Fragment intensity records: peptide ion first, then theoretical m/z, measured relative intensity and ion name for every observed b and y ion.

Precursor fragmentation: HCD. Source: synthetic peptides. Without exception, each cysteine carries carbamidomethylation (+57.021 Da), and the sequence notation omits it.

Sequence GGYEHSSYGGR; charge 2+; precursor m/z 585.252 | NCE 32
175.119: 5 "y1"
232.140: 2 "y2"
278.114: 19 "b3"
289.162: 10 "y3"
382.178: 60 "y7++"
407.156: 4 "b4"
446.699: 15 "y8++"
452.225: 11 "y4"
528.231: 14 "y9++"
539.257: 37 "y5"
544.215: 21 "b5"
556.741: 8 "y10++"
626.289: 100 "y6"
631.247: 8 "b6"
718.279: 3 "b7"
763.348: 68 "y7"
881.342: 2 "b8"
892.391: 21 "y8"
995.385: 2 "b10"
1055.454: 2 "y9"

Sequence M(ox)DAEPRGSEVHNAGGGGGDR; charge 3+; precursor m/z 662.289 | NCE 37
175.119: 37 "y1"
263.070: 17 "b2"
334.107: 9 "b3"
449.200: 28 "y10++"
461.210: 6 "y5"
463.149: 5 "b4"
495.203: 6 "b9++"
498.734: 7 "y11++"
518.232: 14 "y6"
575.253: 83 "y7"
613.267: 17 "b11++"
635.282: 13 "y14++"
646.290: 75 "y8"
670.288: 13 "b12++"
760.333: 100 "y9"
761.859: 14 "y16++"
861.899: 8 "y18++"
897.392: 22 "y10"
989.399: 37 "b9"
996.461: 15 "y11"
1088.468: 39 "b10"

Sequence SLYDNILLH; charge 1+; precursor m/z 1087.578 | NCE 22
156.077: 9 "y1"
269.161: 15 "y2"
382.245: 50 "y3"
495.329: 10 "y4"
593.257: 13 "b5"
609.372: 33 "y5"
706.341: 55 "b6"
724.399: 9 "y6"
819.425: 72 "b7"
887.462: 22 "y7"
932.509: 100 "b8"

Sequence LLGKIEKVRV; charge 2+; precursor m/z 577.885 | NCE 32
227.175: 18 "b2"
274.187: 8 "y2"
284.197: 5 "b3"
372.242: 3 "y6++"
373.256: 7 "y3"
412.292: 8 "b4"
436.290: 12 "y7++"
464.801: 80 "y8++"
501.351: 19 "y4"
519.345: 6 "b9++"
521.343: 64 "y9++"
525.376: 11 "b5"
630.393: 60 "y5"
654.419: 4 "b6"
743.477: 79 "y6"
871.572: 10 "y7"
928.594: 100 "y8"
1041.678: 6 "y9"

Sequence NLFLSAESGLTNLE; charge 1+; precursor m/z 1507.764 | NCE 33
228.134: 38 "b2"
375.203: 100 "b3"
476.235: 4 "y4"
575.319: 11 "b5"
646.341: 7 "y6"
733.373: 2 "y7"
775.398: 11 "b7"
862.430: 3 "b8"
919.452: 5 "b9"
1032.536: 3 "b10"
1133.584: 2 "b11"

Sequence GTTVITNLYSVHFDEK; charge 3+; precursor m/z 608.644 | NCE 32
147.113: 14 "y1"
159.076: 22 "b2"
260.124: 11 "b3"
276.155: 54 "y2"
338.158: 6 "y5++"
359.193: 15 "b4"
387.693: 2 "y6++"
391.182: 17 "y3"
431.209: 7 "y7++"
472.277: 2 "b5"
512.740: 12 "y8++"
538.251: 32 "y4"
569.282: 15 "y9++"
626.304: 27 "y10++"
675.310: 61 "y5"
676.828: 59 "y11++"
733.370: 45 "y12++"
774.378: 28 "y6"
782.904: 7 "y13++"
833.428: 4 "y14++"
861.410: 91 "y7"
1024.473: 100 "y8"
1137.557: 26 "y9"
1251.600: 26 "y10"
1352.648: 19 "y11"
1465.732: 3 "y12"

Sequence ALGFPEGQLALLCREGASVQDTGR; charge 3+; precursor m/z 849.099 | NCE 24
185.128: 11 "b2"
242.150: 22 "b3"
333.188: 5 "y3"
389.218: 11 "b4"
668.307: 2 "y12++"
724.849: 3 "y13++"
781.391: 3 "y14++"
816.910: 5 "y15++"
873.452: 4 "y16++"
937.481: 2 "y17++"
965.992: 8 "y18++"
1030.513: 5 "y19++"
1079.039: 100 "y20++"
1152.574: 2 "y21++"
1181.084: 12 "y22++"

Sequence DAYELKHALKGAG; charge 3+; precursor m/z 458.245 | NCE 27
147.076: 1 "y2"
187.071: 47 "b2"
204.098: 1 "y3"
327.190: 12 "y7++"
332.193: 8 "y4"
350.135: 3 "b3"
391.238: 7 "y8++"
429.211: 2 "b7++"
445.277: 7 "y5"
447.780: 20 "y9++"
479.177: 2 "b4"
512.301: 35 "y10++"
516.314: 10 "y6"
585.319: 4 "b10++"
593.833: 100 "y11++"
629.351: 7 "y12++"
653.373: 15 "y7"
781.468: 3 "y8"
894.552: 3 "y9"

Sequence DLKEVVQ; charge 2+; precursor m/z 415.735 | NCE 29
147.076: 100 "y1"
229.118: 9 "b2"
246.145: 11 "y2"
357.213: 17 "b3"
358.221: 2 "y6++"
486.256: 20 "b4"
585.324: 60 "b5"
602.351: 23 "y5"
684.393: 24 "b6"

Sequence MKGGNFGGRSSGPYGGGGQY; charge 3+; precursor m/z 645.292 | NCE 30
104.051: 6 "imm. M"
182.081: 100 "y1"
260.143: 14 "b2"
310.140: 7 "y2"
317.164: 2 "b3"
318.152: 2 "b6++"
367.161: 2 "y3"
374.186: 1 "b4"
424.183: 1 "y4"
453.224: 2 "b9++"
481.204: 1 "y5"
488.229: 5 "b5"
496.740: 1 "b10++"
538.226: 4 "y6"
540.256: 3 "b11++"
568.767: 30 "b12++"
617.293: 11 "b13++"
635.297: 4 "b6"
692.318: 3 "b7"
698.825: 52 "b14++"
701.289: 1 "y7"
727.336: 29 "b15++"
755.846: 40 "b16++"
784.357: 52 "b17++"
798.342: 2 "y8"
812.868: 48 "b18++"
876.897: 71 "b19++"
992.473: 2 "b10"
1079.505: 1 "b11"
1136.527: 4 "b12"

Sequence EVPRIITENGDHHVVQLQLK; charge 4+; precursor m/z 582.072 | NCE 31
147.113: 16 "y1"
229.118: 11 "b2"
260.197: 16 "y2"
388.255: 5 "y3"
463.253: 1 "y12+++"
482.801: 11 "y8++"
501.340: 7 "y4"
506.267: 3 "y13+++"
533.274: 5 "b14+++"
539.950: 4 "y14+++"
551.330: 24 "y9++"
595.356: 4 "b5"
608.844: 1 "y10++"
629.398: 8 "y5"
637.354: 9 "y11++"
694.376: 43 "y12++"
699.724: 100 "y18+++"
728.466: 12 "y6"
758.897: 17 "y13++"
799.408: 8 "b14++"
809.421: 25 "y14++"
827.535: 12 "y7"
964.594: 8 "y8"

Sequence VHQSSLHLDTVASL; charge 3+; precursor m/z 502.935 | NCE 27
110.071: 4 "imm. H"
132.102: 66 "y1"
219.134: 71 "y2"
237.135: 38 "b2"
290.171: 5 "y3"
365.193: 10 "b3"
395.204: 7 "b7++"
451.746: 4 "b8++"
509.259: 21 "b9++"
559.783: 100 "b10++"
609.317: 44 "b11++"
635.836: 7 "y12++"
644.836: 74 "b12++"
652.341: 3 "b6"
688.352: 23 "b13++"
789.400: 5 "b7"
902.484: 3 "b8"
1017.511: 3 "b9"
1118.559: 4 "b10"